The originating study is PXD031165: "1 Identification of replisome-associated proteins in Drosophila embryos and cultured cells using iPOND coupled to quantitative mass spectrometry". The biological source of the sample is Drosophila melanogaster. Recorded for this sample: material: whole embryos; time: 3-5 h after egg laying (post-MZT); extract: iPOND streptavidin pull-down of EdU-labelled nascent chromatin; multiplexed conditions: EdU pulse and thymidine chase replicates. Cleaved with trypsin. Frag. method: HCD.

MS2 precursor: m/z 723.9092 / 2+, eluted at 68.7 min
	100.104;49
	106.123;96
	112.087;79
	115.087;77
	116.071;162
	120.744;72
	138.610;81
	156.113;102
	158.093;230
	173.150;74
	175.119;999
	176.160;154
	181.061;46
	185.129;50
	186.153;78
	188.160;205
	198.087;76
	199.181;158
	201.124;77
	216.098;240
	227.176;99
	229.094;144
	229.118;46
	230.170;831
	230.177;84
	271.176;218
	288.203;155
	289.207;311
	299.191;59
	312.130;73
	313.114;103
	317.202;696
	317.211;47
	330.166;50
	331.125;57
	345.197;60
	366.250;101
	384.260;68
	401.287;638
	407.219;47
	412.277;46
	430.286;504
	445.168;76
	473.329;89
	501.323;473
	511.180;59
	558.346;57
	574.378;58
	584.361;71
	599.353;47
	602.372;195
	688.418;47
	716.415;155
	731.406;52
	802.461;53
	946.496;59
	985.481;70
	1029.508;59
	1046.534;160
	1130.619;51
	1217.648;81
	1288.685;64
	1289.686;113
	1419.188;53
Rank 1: [+229.1629]-SIATNNTDLLR
Confidence: 0.99
Modified residues: a TMT 6/10/11-plex tag on the N-terminus
Molecular formula: C58[13C]4H108N17[15N]O21
Calculated mass: 1445.8041 Da
From protein: Integrator complex subunit 3 (IntS3, Q7PLS8)
Labelled peaks:
- imm R-NH3, 112.087
- y1-NH3, 158.093
- y1, 175.119
- IA internal, 185.129
- TN-H2O internal, 198.087
- LL-CO internal, 199.181
- DL-CO internal, 201.124
- TN internal, 216.098
- LL internal, 227.176
- NN internal, 229.094
- DL internal, 229.118
- whole tag, 230.170
- y2-NH3, 271.176
- y2, 288.203
- a1, 289.207
- NTD-H2O internal, 313.114
- b1, 317.202
- TDL internal, 330.166
- NTD internal, 331.125
- y3-NH3, 384.260
- y3, 401.287
- b2-H2O, 412.277
- b2, 430.286
- NNTD internal, 445.168
- a3, 473.329
- b3, 501.323
- a4, 574.378
- b4-H2O, 584.361
- y5-H2O, 599.353
- b4, 602.372
- a5, 688.418
- b5, 716.415
- y6, 731.406
- y8, 946.496
- b8-NH3, 1029.508
- b8, 1046.534
- y10, 1130.619